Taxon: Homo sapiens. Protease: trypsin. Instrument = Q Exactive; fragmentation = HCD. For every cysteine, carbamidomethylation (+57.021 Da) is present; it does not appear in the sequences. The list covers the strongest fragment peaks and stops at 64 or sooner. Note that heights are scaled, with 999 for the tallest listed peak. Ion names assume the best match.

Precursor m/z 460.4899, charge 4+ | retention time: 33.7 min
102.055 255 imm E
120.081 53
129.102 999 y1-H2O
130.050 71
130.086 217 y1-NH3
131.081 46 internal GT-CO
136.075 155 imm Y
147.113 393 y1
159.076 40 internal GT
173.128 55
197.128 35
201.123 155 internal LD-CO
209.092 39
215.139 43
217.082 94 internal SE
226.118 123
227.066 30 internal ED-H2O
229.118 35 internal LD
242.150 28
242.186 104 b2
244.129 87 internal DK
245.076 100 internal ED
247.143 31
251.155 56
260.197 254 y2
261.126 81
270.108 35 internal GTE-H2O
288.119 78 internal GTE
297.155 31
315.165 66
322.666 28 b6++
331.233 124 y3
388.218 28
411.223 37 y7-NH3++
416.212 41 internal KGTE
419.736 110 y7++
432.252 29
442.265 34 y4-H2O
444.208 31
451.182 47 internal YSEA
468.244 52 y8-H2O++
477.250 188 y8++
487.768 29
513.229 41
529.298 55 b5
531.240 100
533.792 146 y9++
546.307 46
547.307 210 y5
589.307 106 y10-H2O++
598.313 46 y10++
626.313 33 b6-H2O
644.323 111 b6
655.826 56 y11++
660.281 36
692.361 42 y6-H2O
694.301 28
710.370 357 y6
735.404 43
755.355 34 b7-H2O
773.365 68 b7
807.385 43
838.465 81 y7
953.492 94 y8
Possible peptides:
1. LKGTEDELDKYSEALK, 99%
Formula: C80H131N19O30; Matched intensity: 82%; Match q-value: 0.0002; Measured neutral mass: 1837.930 Da